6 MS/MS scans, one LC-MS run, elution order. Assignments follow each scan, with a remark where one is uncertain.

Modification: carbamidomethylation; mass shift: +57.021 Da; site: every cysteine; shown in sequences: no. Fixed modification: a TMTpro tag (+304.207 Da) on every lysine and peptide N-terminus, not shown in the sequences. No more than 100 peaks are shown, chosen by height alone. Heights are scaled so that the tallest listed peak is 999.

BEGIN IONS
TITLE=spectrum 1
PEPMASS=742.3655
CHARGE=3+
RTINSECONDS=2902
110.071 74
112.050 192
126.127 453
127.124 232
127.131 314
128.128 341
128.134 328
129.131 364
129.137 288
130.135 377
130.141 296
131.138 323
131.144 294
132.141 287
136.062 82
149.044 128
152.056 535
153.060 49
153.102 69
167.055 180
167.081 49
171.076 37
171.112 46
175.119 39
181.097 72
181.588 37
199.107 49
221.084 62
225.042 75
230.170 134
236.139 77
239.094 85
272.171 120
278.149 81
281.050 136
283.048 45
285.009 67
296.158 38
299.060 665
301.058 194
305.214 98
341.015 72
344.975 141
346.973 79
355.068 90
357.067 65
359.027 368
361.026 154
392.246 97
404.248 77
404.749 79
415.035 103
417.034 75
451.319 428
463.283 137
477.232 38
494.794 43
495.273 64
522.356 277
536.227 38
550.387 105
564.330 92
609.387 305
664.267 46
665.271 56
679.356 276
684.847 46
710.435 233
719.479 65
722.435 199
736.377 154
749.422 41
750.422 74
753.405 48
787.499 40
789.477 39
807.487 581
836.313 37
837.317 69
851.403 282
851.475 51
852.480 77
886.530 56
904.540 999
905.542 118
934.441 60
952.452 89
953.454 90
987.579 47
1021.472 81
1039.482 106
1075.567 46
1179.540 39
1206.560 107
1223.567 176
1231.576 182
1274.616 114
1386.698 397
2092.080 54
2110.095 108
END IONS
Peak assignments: 451.319 = y1 +K; 522.356 = y2 +A; 609.387 = y3 +S; 710.435 = y4 +T; 807.487 = y5 +P; 404.248 = y5^2; 904.540 = y6 +P; 392.246 = b1 +S; 463.283 = b2 +A; 564.330 = b3 +T; 679.356 = b4 +D; 736.377 = b5 +G; 851.403 = b6 +N(+0.98); 789.477 = y5-18; 886.530 = y6-18; 987.579 = y7-18; 934.441 = b7-98; 1021.472 = b8-98; 1223.567 = b10-98; 278.149 = internal TPP-18; 296.158 = internal TPP; 305.214 = tag ion; 126.127 = reporter ion; 127.124 = reporter ion; 127.131 = reporter ion; 128.128 = reporter ion; 128.134 = reporter ion; 129.131 = reporter ion; 129.137 = reporter ion; 130.135 = reporter ion; 130.141 = reporter ion; 131.138 = reporter ion; 131.144 = reporter ion; 132.141 = reporter ion; 404.749 = y5^2 iso1; 905.542 = y6 iso1
Putative peptide: SATDGN(+0.98)T(+79.97)STTPPTSAK
Reliability: 90%

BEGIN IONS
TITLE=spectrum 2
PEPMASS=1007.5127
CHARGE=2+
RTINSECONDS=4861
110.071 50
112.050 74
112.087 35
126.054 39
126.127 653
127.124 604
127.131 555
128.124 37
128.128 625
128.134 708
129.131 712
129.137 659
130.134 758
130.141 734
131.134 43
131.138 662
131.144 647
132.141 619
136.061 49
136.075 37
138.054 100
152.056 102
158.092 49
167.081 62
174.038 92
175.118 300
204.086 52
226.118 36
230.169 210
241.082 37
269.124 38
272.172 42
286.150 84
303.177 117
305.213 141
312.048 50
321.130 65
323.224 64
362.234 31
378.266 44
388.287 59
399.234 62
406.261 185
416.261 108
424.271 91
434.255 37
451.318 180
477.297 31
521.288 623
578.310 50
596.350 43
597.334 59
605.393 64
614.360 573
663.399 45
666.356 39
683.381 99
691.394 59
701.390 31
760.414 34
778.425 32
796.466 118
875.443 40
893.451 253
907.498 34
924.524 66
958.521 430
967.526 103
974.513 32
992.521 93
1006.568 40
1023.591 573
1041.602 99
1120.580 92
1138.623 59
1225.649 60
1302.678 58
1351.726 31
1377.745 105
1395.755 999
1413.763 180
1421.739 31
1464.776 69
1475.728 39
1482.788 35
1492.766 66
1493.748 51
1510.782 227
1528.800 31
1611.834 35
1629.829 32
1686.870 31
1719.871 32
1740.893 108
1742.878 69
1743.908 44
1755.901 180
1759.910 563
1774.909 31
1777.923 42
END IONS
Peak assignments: 175.118 = y1 +R; 303.177 = y2 +Q; 416.261 = y3 +L; 614.360 = y5 +PT; 701.390 = y6 +S; 1041.602 = y9 +VQI; 406.261 = b1 +T; 521.288 = b2 +N(+0.98); 578.310 = b3 +G; 691.394 = b4 +I; 158.092 = y1-17; 286.150 = y2-17; 399.234 = y3-17; 596.350 = y5-18; 597.334 = y5-17; 683.381 = y6-18; 796.466 = y7-18; 924.524 = y8-18; 1023.591 = y9-18; 1138.623 = y10-18; 1225.649 = y11-98; 1395.755 = y13-98; 1475.728 = y13-18; 1510.782 = y14-98; 760.414 = b5-98; 875.443 = b6-98; 974.513 = b7-98; 1302.678 = b10-98; 378.266 = a1; 663.399 = a4; 958.521 = p-98^2; 112.087 = imm. R-17; 305.213 = tag ion; 126.127 = reporter ion; 127.124 = reporter ion; 127.131 = reporter ion; 128.124 = reporter ion; 128.128 = reporter ion; 128.134 = reporter ion; 129.131 = reporter ion; 129.137 = reporter ion; 130.134 = reporter ion; 130.141 = reporter ion; 131.134 = reporter ion; 131.138 = reporter ion; 131.144 = reporter ion; 132.141 = reporter ion
Putative peptide: TN(+0.98)GIS(+79.97)DVQISPTLQR
Reliability: 90%

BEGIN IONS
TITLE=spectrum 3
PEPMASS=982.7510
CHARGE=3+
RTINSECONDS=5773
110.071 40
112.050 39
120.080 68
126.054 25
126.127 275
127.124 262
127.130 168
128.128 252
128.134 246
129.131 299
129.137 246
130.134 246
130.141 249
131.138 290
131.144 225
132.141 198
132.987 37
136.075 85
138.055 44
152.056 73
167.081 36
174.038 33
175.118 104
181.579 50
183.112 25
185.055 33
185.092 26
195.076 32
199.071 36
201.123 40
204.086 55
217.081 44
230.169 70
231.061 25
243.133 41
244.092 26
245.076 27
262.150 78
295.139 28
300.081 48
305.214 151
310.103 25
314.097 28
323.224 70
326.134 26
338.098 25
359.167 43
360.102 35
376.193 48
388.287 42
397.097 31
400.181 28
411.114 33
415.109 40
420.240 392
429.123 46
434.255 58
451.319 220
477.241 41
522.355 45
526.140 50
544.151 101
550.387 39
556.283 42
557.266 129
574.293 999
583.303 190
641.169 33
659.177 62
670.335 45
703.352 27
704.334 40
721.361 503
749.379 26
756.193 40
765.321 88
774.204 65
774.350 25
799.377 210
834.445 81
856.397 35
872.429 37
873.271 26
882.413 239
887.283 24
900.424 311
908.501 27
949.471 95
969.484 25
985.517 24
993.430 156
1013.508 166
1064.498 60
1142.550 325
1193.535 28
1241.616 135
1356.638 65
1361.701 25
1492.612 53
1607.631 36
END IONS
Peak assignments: 175.118 = y1 +R; 262.150 = y2 +S; 376.193 = y3 +N; 477.241 = y4 +T; 574.293 = y5 +P; 721.361 = y6 +F; 834.445 = y7 +I; 949.471 = y8 +D; 1064.498 = y9 +D; 1193.535 = y10 +E; 420.240 = b1 +N(+0.98); 359.167 = y3-17; 556.283 = y5-18; 557.266 = y5-17; 703.352 = y6-18; 704.334 = y6-17; 1492.612 = y13-18; 1607.631 = y14-18; 360.102 = internal DED; 400.181 = internal PTNS; 120.080 = imm. F; 136.075 = imm. Y; 305.214 = tag ion; 126.127 = reporter ion; 127.124 = reporter ion; 127.130 = reporter ion; 128.128 = reporter ion; 128.134 = reporter ion; 129.131 = reporter ion; 129.137 = reporter ion; 130.134 = reporter ion; 130.141 = reporter ion; 131.138 = reporter ion; 131.144 = reporter ion; 132.141 = reporter ion
Putative peptide: N(+0.98)Y(+79.97)SETIEVDDSDEDDIFPTNSR
Reliability: 85%

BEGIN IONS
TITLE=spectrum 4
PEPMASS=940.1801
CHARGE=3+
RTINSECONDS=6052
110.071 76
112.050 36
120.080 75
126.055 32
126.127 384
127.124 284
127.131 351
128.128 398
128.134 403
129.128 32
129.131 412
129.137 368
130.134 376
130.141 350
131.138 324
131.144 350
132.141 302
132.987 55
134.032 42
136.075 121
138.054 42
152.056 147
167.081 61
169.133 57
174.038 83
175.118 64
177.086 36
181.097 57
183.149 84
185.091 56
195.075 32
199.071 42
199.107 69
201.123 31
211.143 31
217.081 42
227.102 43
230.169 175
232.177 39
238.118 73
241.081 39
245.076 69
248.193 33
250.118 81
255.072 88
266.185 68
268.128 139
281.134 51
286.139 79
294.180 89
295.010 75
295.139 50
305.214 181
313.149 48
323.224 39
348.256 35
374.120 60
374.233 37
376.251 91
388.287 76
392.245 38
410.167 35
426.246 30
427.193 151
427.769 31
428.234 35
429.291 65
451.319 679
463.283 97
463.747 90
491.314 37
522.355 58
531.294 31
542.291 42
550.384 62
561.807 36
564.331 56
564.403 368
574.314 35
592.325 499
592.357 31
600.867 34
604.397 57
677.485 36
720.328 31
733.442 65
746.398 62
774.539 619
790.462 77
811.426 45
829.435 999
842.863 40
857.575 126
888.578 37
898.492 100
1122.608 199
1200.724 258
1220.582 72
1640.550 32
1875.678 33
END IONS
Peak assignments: 451.319 = y1 +K; 564.403 = y2 +L; 677.485 = y3 +I; 774.539 = y4 +P; 888.578 = y5 +N; 1200.724 = y8 +PSQ; 600.867 = y8^2; 376.251 = b1 +A; 463.283 = b2 +S; 592.325 = b3 +E; 746.398 = b5 +PG; 1220.582 = b9; 592.357 = y8-17^2; 574.314 = b3-18; 829.435 = b6-98; 1122.608 = b9-98; 348.256 = a1; 564.331 = a3; 167.081 = internal PS-18; 181.097 = internal PT-18; 183.149 = internal LP-28; 185.091 = internal PS; 199.071 = internal SE-18; 199.107 = internal PT; 201.123 = internal SL; 211.143 = internal LP; 217.081 = internal SE; 227.102 = internal EP; 268.128 = internal PTS-18; 286.139 = internal PTS; 294.180 = internal PPV; 295.139 = internal PSQ-18; 313.149 = internal PSQ; 427.193 = internal PSQN; 305.214 = tag ion; 126.127 = reporter ion; 127.124 = reporter ion; 127.131 = reporter ion; 128.128 = reporter ion; 128.134 = reporter ion; 129.128 = reporter ion; 129.131 = reporter ion; 129.137 = reporter ion; 130.134 = reporter ion; 130.141 = reporter ion; 131.138 = reporter ion; 131.144 = reporter ion; 132.141 = reporter ion
Putative peptide: ASEPGT(+79.97)PPVPTSLPSQNPILK
Reliability: 99%

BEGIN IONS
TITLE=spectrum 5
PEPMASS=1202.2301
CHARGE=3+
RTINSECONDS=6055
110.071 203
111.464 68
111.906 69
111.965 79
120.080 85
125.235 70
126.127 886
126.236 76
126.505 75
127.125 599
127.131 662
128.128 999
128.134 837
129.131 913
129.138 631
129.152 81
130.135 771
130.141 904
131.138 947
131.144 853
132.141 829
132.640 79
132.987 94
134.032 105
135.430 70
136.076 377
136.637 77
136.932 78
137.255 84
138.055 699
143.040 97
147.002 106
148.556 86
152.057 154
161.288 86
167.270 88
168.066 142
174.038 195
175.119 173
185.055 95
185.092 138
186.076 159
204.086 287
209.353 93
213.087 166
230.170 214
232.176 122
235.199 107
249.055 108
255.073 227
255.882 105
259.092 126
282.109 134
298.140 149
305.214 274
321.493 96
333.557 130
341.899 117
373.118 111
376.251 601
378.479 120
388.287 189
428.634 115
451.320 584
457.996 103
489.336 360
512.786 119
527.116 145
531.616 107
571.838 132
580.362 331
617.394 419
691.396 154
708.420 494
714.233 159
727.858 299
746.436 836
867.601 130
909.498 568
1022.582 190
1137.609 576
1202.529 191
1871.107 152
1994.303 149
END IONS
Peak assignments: 451.320 = y1 +K; 580.362 = y2 +E; 708.420 = y3 +Q; 727.858 = y10^2; 376.251 = b1 +A; 489.336 = b2 +I; 617.394 = b3 +Q; 746.436 = b4 +E; 909.498 = b5 +Y; 1022.582 = b6 +I; 1137.609 = b7 +D; 691.396 = y3-17; 185.092 = internal SP; 213.087 = internal PN(+0.98); 373.118 = internal PN(+0.98)C; 136.076 = imm. Y; 305.214 = tag ion; 126.127 = reporter ion; 127.125 = reporter ion; 127.131 = reporter ion; 128.128 = reporter ion; 128.134 = reporter ion; 129.131 = reporter ion; 129.138 = reporter ion; 130.135 = reporter ion; 130.141 = reporter ion; 131.138 = reporter ion; 131.144 = reporter ion; 132.141 = reporter ion
Putative peptide: AIQEYIDLS(+79.97)SDTEDVSPN(+0.98)CSSTVQEK
Reliability: 85%

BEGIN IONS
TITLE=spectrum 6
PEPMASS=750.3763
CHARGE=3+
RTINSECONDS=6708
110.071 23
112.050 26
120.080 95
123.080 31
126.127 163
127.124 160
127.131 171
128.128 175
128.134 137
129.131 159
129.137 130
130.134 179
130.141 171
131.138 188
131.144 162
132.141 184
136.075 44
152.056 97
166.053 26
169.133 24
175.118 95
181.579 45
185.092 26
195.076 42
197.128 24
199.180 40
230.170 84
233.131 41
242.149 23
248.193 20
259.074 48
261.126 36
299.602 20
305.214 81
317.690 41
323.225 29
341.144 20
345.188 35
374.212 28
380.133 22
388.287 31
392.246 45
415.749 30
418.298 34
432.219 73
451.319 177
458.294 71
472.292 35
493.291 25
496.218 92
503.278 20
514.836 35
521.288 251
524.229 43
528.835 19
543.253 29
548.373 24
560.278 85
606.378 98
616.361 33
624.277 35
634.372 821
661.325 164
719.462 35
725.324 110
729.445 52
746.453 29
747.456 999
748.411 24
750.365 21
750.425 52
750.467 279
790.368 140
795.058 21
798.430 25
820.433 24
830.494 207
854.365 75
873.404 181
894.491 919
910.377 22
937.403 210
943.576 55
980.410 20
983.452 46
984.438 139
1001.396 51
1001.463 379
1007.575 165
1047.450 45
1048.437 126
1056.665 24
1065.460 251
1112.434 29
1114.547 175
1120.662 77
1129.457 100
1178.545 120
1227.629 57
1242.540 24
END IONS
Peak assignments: 175.118 = y1 +R; 1001.396 = y8; 1129.457 = y9 +Q; 1242.540 = y10 +I; 392.246 = b1 +S; 521.288 = b2 +E; 634.372 = b3 +L; 747.456 = b4 +L; 894.491 = b5 +M(+15.99); 1007.575 = b6 +I; 1120.662 = b7 +I; 1112.434 = y9-17; 503.278 = b2-18; 616.361 = b3-18; 729.445 = b4-18; 830.494 = b5-64; 943.576 = b6-64; 1056.665 = b7-64; 493.291 = a2; 606.378 = a3; 719.462 = a4; 233.131 = internal LM(+15.99)-28; 242.149 = internal IQ; 261.126 = internal LM(+15.99); 374.212 = internal LLM(+15.99); 305.214 = tag ion; 126.127 = reporter ion; 127.124 = reporter ion; 127.131 = reporter ion; 128.128 = reporter ion; 128.134 = reporter ion; 129.131 = reporter ion; 129.137 = reporter ion; 130.134 = reporter ion; 130.141 = reporter ion; 131.138 = reporter ion; 131.144 = reporter ion; 132.141 = reporter ion
Putative peptide: SELLM(+15.99)IIQM(+31.99)ETQSSMR
Reliability: 55%
Other candidates: SELLM(+15.99)IIQMETQSSM(+31.99)R, 35%
Too few site-determining ions to place the modification firmly.

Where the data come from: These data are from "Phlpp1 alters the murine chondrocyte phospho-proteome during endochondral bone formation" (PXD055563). Organism of origin: Mus musculus. Recorded for this sample: material: chondrocytes; extract: phosphopeptide enriched (Fe-NTA); fraction: 01. The enzyme used for digestion was trypsin. Instrument for these spectra: Orbitrap Fusion Lumos.